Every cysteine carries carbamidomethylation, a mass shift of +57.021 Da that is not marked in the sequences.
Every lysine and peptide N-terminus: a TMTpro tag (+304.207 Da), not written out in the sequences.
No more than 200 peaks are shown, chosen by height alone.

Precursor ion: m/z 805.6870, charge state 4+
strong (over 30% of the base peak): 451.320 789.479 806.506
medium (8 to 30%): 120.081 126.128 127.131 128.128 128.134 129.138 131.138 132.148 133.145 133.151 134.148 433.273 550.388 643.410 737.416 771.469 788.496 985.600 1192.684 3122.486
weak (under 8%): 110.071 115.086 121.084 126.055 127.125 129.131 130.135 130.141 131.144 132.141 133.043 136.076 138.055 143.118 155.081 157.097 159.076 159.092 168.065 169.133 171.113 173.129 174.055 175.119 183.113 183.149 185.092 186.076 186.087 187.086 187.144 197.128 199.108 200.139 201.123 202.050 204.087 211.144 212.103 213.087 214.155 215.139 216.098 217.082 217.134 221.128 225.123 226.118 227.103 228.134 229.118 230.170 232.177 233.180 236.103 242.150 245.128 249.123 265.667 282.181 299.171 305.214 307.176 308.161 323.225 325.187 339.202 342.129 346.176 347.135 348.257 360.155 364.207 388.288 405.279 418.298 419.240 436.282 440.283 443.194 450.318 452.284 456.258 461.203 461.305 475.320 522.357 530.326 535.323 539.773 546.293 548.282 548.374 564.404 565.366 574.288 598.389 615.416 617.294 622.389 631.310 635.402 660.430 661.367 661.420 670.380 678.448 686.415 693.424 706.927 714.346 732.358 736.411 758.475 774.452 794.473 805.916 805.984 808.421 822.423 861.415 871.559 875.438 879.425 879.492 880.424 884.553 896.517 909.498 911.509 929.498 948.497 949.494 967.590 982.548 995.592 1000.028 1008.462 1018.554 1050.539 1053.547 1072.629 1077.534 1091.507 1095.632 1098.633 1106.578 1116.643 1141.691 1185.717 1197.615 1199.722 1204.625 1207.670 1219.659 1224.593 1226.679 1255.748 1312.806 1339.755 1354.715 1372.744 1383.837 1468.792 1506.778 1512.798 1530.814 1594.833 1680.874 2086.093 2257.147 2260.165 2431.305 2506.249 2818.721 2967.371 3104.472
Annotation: 451.320 -> y1, 643.410 -> b3, 771.469 -> b4, 128.128 -> reporter, 433.273 -> b1, 129.138 -> reporter, 120.081 -> immonium F, 550.388 -> y2, 132.148 -> reporter, 133.151 -> reporter, 133.145 -> reporter, 127.131 -> reporter, 985.600 -> b6, 126.128 -> reporter, 131.138 -> reporter, 134.148 -> reporter, 128.134 -> reporter, 129.131 -> reporter, 127.125 -> reporter, 130.141 -> reporter, 615.416 -> a3, 896.517 -> y4, 131.144 -> reporter, 461.203 -> internal-PFTD, 967.590 -> b6-H2O, 130.135 -> reporter, 132.141 -> reporter, 678.448 -> y3, 884.553 -> b5, 183.149 -> internal-PI-CO, 1116.643 -> b7, 305.214 -> tag ion, 1530.814 -> y10, 245.128 -> internal-PF, 1098.633 -> b7-H2O, 339.202 -> internal-PIQ, 228.134 -> internal-QV, 197.128 -> internal-IT-H2O, 217.134 -> internal-PF-CO, 574.288 -> internal-PFTDI, 661.420 -> y3-NH3, 879.492 -> y4-NH3, 995.592 -> y5, 211.144 -> internal-PI, 159.092 -> immonium W, 346.176 -> internal-PFT, 1372.744 -> y8, 201.123 -> internal-TV, 347.135 -> internal-W[+31.9898]Q, 2086.093 -> y15-H2O, 200.139 -> internal-QV-CO, 215.139 -> internal-IT, 242.150 -> internal-IQ, 631.310 -> internal-PFTDIG, 183.113 -> internal-TV-H2O, 229.118 -> internal-DI, 452.284 -> internal-PIQI, 249.123 -> internal-FT, 173.129 -> internal-TV-CO, 121.084 -> immonium F isotope, 171.113 -> internal-IG, 1512.798 -> y10-H2O, 530.326 -> b2, 217.082 -> internal-TD, 1207.670 -> y7-H2O, 405.279 -> a1, 159.076 -> internal-GT, 221.128 -> internal-FT-CO, 214.155 -> internal-IQ-CO, 187.144 -> internal-IT-CO, 143.118 -> internal-IG-CO
Call: QPIQITMPFTDIGTFETVW[+31.9898]QVK [90%]
Molecular formula: C136[13C]14H233N29[15N]4O42S; Monoisotopic mass: 3218.7183 Da; Mass error: +0.2 ppm; Cleavages seen: 14 of 21; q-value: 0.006; Protein: CB1 cannabinoid receptor-interacting protein 1 (Cnrip1, Q5M7A7); Precursor neutral mass: 3218.719 Da; Residues the ladder does not order: P8-I12, G13-T14, F15-T17

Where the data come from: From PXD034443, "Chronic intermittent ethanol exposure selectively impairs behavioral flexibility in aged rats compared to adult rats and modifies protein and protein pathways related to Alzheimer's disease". Origin (species): Rattus norvegicus. Sample details: material: hippocampus; time: young adult (8 weeks old at start); tmt mix: ethanol gavage and water gavage rats; fraction: 14. The protein sample was treated with trypsin for digestion. Instrument = Q Exactive HF.